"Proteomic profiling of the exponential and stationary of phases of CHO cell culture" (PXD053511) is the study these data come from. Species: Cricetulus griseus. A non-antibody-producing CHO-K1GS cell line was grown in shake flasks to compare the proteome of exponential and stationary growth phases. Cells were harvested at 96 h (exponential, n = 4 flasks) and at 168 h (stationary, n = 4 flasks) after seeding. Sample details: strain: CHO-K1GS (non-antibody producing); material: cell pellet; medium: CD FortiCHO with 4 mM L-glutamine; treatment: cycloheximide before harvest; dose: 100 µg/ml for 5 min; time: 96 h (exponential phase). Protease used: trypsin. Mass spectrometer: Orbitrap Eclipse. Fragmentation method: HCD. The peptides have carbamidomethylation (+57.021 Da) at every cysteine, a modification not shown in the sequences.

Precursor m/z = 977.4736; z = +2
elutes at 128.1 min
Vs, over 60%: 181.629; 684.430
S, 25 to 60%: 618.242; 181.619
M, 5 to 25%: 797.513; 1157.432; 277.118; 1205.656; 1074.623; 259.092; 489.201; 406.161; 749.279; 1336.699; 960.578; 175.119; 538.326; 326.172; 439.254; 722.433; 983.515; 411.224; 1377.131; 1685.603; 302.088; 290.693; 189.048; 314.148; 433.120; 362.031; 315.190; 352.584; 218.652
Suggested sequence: (pyro)-QTFEEMMNYIPDLIVK
Est. probability: 90%
Chemical formula: C89H136N18O27S2 | Mass error: +3.2 ppm | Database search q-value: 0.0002 | Order not shown by the fragments: Q1-E4, P11-K16
Peak identities:
m/z 259.09: int(EE)
m/z 277.12: int(FE)
m/z 326.17: int(IPD)
m/z 406.16: int(FEE)
m/z 439.25: int(IPDL)
m/z 489.20: b4
m/z 538.33: int(PDLIV)
m/z 618.24: b5
m/z 684.43: y6
m/z 749.28: b6
m/z 797.51: y7
m/z 960.58: y8
m/z 1074.62: y9
m/z 1157.43: b9
m/z 1205.66: y10
m/z 1336.70: y11